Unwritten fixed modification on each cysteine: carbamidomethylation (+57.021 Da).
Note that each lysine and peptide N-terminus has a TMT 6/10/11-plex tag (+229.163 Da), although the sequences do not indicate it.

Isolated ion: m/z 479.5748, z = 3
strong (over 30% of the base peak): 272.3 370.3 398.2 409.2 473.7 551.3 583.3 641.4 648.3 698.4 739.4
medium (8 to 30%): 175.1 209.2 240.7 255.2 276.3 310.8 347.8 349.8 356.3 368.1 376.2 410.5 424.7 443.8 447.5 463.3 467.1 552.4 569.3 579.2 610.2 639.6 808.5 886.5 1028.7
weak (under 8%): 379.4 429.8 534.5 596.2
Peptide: YWCFAAHPR
P(correct): 99%
Alternative assignments: none found
Modifications: only the fixed ones
Calculated monoisotopic mass: 1435.7022 Da
Bond coverage: 7 of 8
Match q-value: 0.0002
Source protein: Coatomer subunit alpha (CopA) (PAPYR_4014, A0ABQ8UL54)
Protein positions: 299-307
Residues the ladder does not order: Y1-W2
Peak labels: 175.1 is y1; 240.7 is y4^2; 255.2 is y2-17; 272.3 is y2; 276.3 is y5^2; 349.8 is y6^2; 370.3 is b3^2; 409.2 is y3; 429.8 is y7^2; 443.8 is b4^2; 463.3 is y4-17; 473.7 is prec-18^3; 534.5 is y5-17; 551.3 is y5 or a2; 579.2 is b2; 583.3 is b7^2; 698.4 is y6; 739.4 is b3; 886.5 is b4; 1028.7 is b6

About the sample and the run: Biological source: Paratrimastix pyriformis. Experimental condition: material: cells; tmt channels: differential centrifugation subcellular fractions (LOPIT). Digestion: trypsin. Fragmentation: CID; instrument: Orbitrap Fusion. Fragment tolerance: 0.5 m/z.